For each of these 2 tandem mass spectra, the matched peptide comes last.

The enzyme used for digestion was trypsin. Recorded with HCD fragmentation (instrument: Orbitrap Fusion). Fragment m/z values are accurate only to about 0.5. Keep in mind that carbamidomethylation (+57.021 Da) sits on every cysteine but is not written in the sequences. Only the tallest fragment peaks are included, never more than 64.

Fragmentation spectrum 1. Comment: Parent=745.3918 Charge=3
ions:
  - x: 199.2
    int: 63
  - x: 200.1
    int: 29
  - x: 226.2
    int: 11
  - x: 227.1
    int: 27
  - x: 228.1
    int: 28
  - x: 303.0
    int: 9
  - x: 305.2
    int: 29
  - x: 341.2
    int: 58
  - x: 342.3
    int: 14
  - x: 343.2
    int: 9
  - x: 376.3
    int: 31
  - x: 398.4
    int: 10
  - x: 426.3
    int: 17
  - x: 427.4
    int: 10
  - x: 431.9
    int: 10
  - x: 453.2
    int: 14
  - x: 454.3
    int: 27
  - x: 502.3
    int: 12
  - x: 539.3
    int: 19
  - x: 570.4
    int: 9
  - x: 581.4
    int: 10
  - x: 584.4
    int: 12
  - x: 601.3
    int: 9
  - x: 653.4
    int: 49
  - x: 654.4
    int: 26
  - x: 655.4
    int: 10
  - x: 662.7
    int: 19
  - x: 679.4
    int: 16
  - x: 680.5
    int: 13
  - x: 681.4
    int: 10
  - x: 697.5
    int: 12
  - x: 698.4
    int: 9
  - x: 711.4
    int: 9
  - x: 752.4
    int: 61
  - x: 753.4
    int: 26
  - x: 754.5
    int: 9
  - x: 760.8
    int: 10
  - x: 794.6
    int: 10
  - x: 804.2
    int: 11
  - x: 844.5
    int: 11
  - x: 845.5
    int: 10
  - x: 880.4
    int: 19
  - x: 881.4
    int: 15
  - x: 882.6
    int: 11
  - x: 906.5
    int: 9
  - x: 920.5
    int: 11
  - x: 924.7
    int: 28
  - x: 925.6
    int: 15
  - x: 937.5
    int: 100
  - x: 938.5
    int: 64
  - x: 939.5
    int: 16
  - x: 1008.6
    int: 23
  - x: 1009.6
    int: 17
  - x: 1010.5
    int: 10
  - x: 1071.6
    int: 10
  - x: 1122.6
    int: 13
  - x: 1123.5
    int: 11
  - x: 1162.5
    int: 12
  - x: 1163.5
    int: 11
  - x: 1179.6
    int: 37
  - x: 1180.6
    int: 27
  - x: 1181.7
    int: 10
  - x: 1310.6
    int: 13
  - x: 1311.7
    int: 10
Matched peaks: 199.2 [a(2)] | 227.1 [b(2)] | 341.2 [b(3)] | 426.3 [a(4)] | 454.3 [b(4)] | 581.4 [b(6)-NH3] | 679.4 [b(7)-H2O] | 697.5 [b(7)] | 906.5 [b(10)-H2O] | 924.7 [b(10)] | 925.6 [b(10) isotope] | 1071.6 [b(11)] | 1310.6 [y(13)] | 1311.7 [y(13) isotope]
What it could be: {"IINIGSVVGAM(ox)GNAGQVNYAAAK": 0.90}
Formula: C96H160N28O31S | Mass error: +0.5 ppm | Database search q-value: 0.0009

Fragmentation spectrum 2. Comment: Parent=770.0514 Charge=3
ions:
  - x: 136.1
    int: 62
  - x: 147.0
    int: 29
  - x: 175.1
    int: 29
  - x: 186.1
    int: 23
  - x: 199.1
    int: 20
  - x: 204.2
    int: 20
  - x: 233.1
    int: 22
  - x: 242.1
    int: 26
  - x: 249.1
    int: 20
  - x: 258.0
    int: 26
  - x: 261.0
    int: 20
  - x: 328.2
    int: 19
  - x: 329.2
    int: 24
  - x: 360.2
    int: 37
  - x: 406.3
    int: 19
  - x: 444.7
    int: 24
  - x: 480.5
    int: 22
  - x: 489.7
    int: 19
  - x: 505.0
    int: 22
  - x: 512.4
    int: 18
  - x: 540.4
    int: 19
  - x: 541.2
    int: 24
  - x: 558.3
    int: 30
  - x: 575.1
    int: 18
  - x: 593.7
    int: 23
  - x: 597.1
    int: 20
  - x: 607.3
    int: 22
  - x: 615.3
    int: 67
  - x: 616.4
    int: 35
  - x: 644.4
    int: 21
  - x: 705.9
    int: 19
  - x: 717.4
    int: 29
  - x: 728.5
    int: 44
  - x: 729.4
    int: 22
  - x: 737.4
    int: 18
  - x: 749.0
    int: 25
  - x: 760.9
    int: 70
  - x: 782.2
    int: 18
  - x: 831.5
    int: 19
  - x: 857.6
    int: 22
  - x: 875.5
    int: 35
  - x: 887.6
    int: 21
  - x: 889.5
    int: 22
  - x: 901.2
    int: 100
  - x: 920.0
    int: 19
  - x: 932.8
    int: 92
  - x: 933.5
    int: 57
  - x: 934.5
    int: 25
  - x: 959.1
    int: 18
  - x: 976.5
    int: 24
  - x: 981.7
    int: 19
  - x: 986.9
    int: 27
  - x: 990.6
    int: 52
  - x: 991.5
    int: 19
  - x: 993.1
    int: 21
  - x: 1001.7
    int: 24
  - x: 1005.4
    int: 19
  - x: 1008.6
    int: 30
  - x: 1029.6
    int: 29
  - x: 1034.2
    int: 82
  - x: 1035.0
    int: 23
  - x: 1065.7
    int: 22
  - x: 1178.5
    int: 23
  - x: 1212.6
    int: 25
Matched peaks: 147.0 [y(1)] | 186.1 [y(2)-H2O] | 204.2 [y(2)] | 242.1 [b(3)] | 329.2 [b(4)] | 360.2 [y(4)] | 406.3 [b(8)++] | 541.2 [b(6)] | 558.3 [y(6)] | 615.3 [y(7)] | 616.4 [y(7) isotope] | 717.4 [b(14)++] | 728.5 [y(8)] | 729.4 [y(8) isotope] | 875.5 [y(9)] | 932.8 [y(18)++] | 990.6 [y(19)++] | 1034.2 [y(20)++]
What it could be: {"AGLSDPNRPSGSFM(ox)FLGPTGVGK": 0.99}
Formula: C101H158N28O32S | Mass error: +0.3 ppm | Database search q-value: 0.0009